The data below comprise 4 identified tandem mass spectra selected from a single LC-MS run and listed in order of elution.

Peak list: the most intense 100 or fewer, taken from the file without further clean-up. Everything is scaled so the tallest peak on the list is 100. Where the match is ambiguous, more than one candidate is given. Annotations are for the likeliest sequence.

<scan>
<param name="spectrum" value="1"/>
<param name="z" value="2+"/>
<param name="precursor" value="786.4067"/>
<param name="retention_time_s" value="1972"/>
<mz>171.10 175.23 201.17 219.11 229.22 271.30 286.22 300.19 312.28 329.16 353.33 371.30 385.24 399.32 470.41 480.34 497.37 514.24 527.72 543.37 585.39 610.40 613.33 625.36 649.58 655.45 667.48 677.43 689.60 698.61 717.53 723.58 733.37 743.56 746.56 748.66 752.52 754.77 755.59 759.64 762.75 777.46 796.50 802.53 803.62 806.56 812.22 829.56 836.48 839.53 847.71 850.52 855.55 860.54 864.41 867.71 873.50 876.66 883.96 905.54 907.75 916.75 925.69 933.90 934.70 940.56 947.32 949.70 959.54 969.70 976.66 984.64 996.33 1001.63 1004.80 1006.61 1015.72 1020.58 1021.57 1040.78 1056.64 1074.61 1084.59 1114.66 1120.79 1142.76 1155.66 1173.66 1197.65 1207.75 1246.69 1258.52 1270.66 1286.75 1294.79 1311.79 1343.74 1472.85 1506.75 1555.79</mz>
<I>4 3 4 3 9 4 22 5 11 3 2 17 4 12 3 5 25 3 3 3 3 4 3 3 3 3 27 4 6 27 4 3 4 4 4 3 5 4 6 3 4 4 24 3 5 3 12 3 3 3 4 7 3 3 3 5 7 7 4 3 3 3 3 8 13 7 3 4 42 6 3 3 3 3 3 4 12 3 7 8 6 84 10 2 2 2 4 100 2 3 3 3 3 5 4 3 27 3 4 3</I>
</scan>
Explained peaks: [(175.23, "y1"), (201.17, "a2"), (229.22, "b2"), (286.22, "b3"), (312.28, "y3-17"), (371.30, "a4"), (399.32, "b4"), (470.41, "a5"), (497.37, "y5"), (585.39, "a6"), (610.40, "y6"), (613.33, "b6"), (667.48, "y7"), (796.50, "y8"), (905.54, "b8"), (959.54, "y9"), (1056.64, "y10-18"), (1074.61, "y10"), (1173.66, "y11"), (1286.75, "y12"), (1343.74, "y13"), (1472.85, "y14")]
What it could be: {"VEGIVDYEGLPAGPR": "very strong, 99%"}
Molecular formula: C70H110N18O23; Explained intensity: 55%; Backbone bonds with an ion: 11 of 14

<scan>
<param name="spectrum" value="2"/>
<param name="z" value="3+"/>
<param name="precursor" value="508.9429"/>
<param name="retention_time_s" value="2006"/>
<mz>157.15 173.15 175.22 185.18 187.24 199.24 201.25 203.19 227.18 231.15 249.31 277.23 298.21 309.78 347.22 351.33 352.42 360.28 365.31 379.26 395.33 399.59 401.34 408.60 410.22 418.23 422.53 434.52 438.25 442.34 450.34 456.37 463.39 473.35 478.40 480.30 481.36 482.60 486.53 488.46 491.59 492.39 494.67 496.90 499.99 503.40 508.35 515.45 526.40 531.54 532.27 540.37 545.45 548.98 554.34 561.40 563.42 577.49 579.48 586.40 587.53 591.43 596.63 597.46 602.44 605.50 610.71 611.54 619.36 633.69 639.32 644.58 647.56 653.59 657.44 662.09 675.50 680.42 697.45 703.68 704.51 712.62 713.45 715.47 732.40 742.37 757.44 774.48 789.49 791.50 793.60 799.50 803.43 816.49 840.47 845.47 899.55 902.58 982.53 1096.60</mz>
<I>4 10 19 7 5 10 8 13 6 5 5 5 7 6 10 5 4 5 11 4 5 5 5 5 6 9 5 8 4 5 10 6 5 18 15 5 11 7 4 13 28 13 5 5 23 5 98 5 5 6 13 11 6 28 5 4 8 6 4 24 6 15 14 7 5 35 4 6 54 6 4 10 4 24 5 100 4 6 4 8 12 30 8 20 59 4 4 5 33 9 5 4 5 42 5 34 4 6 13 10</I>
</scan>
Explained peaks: [(157.15, "y1-18"), (175.22, "y1"), (203.19, "b2"), (298.21, "b3-18"), (347.22, "y3"), (418.23, "y4"), (488.46, "b9-18^2"), (491.59, "y9^2"), (532.27, "y5"), (548.98, "y10^2"), (554.34, "b10^2"), (605.50, "y11^2"), (619.36, "y6"), (662.09, "y12^2"), (680.42, "b6"), (712.62, "y13^2"), (732.40, "y7"), (793.60, "b7"), (845.47, "y8"), (982.53, "y9"), (1096.60, "y10")]
What it could be: {"TTLLNHLLSNAGDR": "very strong, 99%"}
Molecular formula: C64H109N21O22; Explained intensity: 40%; Backbone bonds with an ion: 12 of 13

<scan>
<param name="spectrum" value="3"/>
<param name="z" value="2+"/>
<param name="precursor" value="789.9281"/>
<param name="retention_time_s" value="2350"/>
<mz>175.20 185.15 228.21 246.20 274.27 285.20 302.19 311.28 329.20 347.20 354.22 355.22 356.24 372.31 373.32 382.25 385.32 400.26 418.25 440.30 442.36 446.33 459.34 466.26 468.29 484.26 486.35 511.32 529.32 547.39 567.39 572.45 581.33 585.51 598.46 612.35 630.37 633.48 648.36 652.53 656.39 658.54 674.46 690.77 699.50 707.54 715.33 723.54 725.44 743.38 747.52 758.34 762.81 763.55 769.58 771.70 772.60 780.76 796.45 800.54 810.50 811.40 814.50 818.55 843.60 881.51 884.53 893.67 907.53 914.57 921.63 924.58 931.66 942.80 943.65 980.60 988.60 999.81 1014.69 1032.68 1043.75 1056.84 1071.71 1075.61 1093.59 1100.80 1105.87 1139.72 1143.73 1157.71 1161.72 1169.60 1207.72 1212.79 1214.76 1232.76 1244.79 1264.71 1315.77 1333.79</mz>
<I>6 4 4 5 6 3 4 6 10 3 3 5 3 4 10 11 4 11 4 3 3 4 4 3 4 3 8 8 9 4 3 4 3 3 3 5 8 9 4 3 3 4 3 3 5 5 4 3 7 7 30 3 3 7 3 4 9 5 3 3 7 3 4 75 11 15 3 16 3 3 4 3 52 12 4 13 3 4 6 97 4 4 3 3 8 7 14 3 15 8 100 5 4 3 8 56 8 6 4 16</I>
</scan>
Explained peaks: [(175.20, "y1"), (228.21, "b3-18"), (246.20, "b3"), (274.27, "y2"), (329.20, "b4-18"), (347.20, "b4"), (373.32, "y3"), (400.26, "b5-18"), (418.25, "b5"), (486.35, "y4"), (529.32, "b6-18"), (630.37, "b7-18"), (633.48, "y5"), (648.36, "b7"), (743.38, "b8-18"), (747.52, "y6"), (800.54, "y7-18"), (814.50, "b9-18"), (818.55, "y7"), (914.57, "y8-17"), (931.66, "y8"), (1014.69, "y9-18"), (1032.68, "y9"), (1075.61, "b11-18"), (1093.59, "b11"), (1143.73, "y10-18"), (1161.72, "y10"), (1214.76, "y11-18"), (1232.76, "y11"), (1315.77, "y12-18"), (1333.79, "y12")]
What it could be: {"SGTTAETLANFLVVR": "very strong, 99%"}
Molecular formula: C69H115N19O23; Explained intensity: 63%; Backbone bonds with an ion: 12 of 14

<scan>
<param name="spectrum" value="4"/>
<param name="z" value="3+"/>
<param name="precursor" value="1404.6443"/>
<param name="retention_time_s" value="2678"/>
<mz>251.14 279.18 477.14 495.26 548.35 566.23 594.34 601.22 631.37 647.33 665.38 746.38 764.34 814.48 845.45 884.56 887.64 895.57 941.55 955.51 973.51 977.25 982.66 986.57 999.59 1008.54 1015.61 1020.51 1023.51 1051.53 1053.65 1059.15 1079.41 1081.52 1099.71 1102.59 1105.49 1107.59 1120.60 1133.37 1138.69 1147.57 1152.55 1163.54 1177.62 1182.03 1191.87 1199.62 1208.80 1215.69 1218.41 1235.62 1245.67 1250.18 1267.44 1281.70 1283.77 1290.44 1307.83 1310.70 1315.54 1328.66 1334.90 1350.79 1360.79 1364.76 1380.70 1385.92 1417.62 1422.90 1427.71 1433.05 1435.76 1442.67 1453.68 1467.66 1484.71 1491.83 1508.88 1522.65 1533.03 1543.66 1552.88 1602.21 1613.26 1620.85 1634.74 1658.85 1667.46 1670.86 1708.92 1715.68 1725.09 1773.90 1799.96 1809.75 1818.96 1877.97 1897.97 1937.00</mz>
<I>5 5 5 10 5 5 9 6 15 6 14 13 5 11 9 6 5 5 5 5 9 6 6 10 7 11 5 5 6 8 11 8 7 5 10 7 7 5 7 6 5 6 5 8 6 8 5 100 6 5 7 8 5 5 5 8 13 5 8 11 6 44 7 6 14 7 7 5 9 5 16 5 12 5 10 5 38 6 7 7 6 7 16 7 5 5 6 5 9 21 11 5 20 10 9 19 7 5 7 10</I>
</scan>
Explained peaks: [(251.14, "a2"), (279.18, "b2"), (477.14, "b4-18"), (495.26, "b4"), (594.34, "b5"), (631.37, "y5"), (647.33, "b6-18"), (665.38, "b6"), (746.38, "y6"), (764.34, "b7"), (845.45, "y7"), (955.51, "y8-18"), (973.51, "y8"), (1008.54, "b9"), (1102.59, "y9"), (1199.62, "y10"), (1310.70, "y11-18"), (1328.66, "y11"), (1364.76, "b25^2"), (1417.62, "y25^2"), (1427.71, "y12"), (1442.67, "b27^2"), (1453.68, "y26^2"), (1484.71, "y13"), (1491.83, "b14"), (1667.46, "y30^2"), (1670.86, "y14"), (1725.09, "y31^2 or b32-18^2"), (1799.96, "y15"), (1809.75, "y33^2")]
What it could be: {"DYTDVAVDEVAEALGVHVDAEDVEWGVEPEQVDENNVR": "very strong, 99%"}
Molecular formula: C180H271N47O70; Explained intensity: 49%; Backbone bonds with an ion: 21 of 37

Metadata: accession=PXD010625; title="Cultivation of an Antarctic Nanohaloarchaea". Experimental condition: run type: fraction series; organism: Candidatus Nanohaloarchaeum antarcticus with Halorubrum lacusprofundi (enrichment co-culture); material: cells (whole cell protein extract); extract: SDS-PAGE gel slice, in-gel trypsin digest; fraction: gel slice 52-95 kDa. Protease: trypsin. The instrument used was Orbitrap Fusion Lumos. Fragment masses are of low resolution, good to about 0.5 m/z.